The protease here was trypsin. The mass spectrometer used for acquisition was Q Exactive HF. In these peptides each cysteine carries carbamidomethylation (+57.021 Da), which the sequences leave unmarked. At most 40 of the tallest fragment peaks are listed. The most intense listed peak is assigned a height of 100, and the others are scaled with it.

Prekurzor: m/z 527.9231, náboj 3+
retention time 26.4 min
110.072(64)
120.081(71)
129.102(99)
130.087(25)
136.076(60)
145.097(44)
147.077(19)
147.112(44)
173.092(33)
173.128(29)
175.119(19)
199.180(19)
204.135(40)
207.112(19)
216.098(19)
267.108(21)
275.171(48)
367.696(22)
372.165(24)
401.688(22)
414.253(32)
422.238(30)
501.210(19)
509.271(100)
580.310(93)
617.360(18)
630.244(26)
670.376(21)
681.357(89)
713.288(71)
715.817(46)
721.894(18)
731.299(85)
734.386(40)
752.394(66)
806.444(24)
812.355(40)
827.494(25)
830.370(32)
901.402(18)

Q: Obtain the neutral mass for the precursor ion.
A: That works out to 1580.747 Da: (m/z − 1.00728) × 3.

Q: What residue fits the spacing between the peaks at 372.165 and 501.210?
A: With a residue mass of 129.043, glutamate (E) matches the gap of 129.045.

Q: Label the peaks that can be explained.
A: 147.112 -> y1 +K, 204.135 -> y2 +G, 275.171 -> y3 +A, 422.238 -> y4 +F, 509.271 -> y5 +S, 580.310 -> y6 +A, 681.357 -> y7 +T, 752.394 -> y8 +A, 372.165 -> b3 +YAH, 501.210 -> b4 +E, 630.244 -> b5 +E, 731.299 -> b6 +T, 830.370 -> b7 +V, 901.402 -> b8 +A, 129.102 -> y1-H2O, 130.087 -> y1-NH3, 734.386 -> y8-H2O, 367.696 -> y8-H2O^2, 713.288 -> b6-H2O, 812.355 -> b7-H2O, 207.112 -> a2, 145.097 -> int(AT-CO), 173.092 -> int(AT), 267.108 -> int(HE), 110.072 -> imm H, 120.081 -> imm F, 136.076 -> imm Y

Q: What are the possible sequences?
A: YAHEETVATASFAGK
Est. probability: 0.99

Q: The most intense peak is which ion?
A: At m/z 509.271: y5, corresponding to the last 5 residues (SFAGK), charge 1+.

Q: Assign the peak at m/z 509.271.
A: At m/z 509.271: y5, corresponding to the last 5 residues (SFAGK), charge 1+.

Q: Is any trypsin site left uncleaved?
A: No missed cleavages.

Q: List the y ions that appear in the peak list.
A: y1, y2, y3, y4, y5, y6, y7 and y8.